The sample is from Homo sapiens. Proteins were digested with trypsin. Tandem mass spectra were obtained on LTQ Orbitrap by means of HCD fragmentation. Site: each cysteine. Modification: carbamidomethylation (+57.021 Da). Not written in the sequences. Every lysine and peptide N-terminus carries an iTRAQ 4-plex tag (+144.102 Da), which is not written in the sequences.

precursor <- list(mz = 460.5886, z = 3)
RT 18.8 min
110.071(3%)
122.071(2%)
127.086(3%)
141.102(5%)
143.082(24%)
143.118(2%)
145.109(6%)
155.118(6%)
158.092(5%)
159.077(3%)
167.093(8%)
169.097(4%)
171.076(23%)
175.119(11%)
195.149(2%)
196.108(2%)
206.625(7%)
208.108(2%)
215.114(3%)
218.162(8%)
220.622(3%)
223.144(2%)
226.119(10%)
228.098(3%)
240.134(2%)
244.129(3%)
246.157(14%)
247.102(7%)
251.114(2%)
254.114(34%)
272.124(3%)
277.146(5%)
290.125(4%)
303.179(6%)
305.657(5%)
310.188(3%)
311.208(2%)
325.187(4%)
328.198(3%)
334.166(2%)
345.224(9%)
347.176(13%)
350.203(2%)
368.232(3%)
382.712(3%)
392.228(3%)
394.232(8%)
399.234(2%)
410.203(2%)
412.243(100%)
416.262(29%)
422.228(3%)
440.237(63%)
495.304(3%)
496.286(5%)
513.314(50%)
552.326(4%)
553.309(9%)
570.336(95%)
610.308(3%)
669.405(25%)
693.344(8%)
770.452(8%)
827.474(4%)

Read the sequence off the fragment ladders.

With a charge of 3+, the precursor at m/z 460.5886 amounts to 1378.744 Da as a neutral molecule.

y fragments, read from the C-terminus, starting with one water and one proton (19.018):
y1 175.119: +156.101 = R
y3 345.224: +170.105 = a gap, perhaps A + V, or G + L/I
y4 416.262: +71.038 = A
y5 513.314: +97.052 = P
y6 570.336: +57.022 = G
y7 669.405: +99.069 = V
y8 770.452: +101.047 = T
y9 827.474: +57.022 = G
Taking the last y ion from MH+ leaves 552.28 = an unresolved gap

Reading the b ions from the N-terminus, with a proton (1.007) as the start:
b1 246.157: +245.150 = T with the terminal +144.10
b2 303.179: +57.022 = G
b3 440.237: +137.058 = H
b 610.308: +170.071 = an unresolved gap

b 440.237 plus y 827.474 differs from the neutral mass plus two protons by 113.05 = P(+15.99)

Partial sequence: TGHP[+15.9949]GTVGPA[170.105]R.

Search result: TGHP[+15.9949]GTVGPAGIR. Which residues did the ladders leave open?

The gap of 170.105 is GI, calculated 170.106.
Its calculated mass is 1378.744 Da, and the precursor gives 1378.744.

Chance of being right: 90%
Matched peaks:
| m/z | ion |
|---|---|
| 110.071 | H immonium |
| 141.102 | internal PA-CO |
| 143.082 | internal P[+15.9949]G-CO |
| 145.109 | tag ion |
| 158.092 | y1-NH3 |
| 159.077 | internal GT |
| 169.097 | internal PA |
| 171.076 | internal P[+15.9949]G |
| 175.119 | y1 |
| 218.162 | a1 |
| 220.622 | b3(2+) |
| 226.119 | internal GPA |
| 246.157 | b1 |
| 251.114 | internal HP[+15.9949] |
| 254.114 | internal P[+15.9949]GT-H2O |
| 272.124 | internal P[+15.9949]GT |
| 277.146 | b4(2+) |
| 303.179 | b2 |
| 305.657 | b5(2+) |
| 325.187 | internal VGPA |
| 328.198 | y3-NH3 |
| 345.224 | y3 |
| 347.176 | b6-H2O(2+) |
| 399.234 | y4-NH3 |
| 412.243 | a3 |
| 416.262 | y4 |
| 422.228 | b3-H2O |
| 440.237 | b3 |
| 496.286 | y5-NH3 |
| 513.314 | y5 |
| 553.309 | y6-NH3 |
| 570.336 | y6 |
| 610.308 | b5 |
| 669.405 | y7 |
| 693.344 | b6-H2O |
| 770.452 | y8 |
| 827.474 | y9 |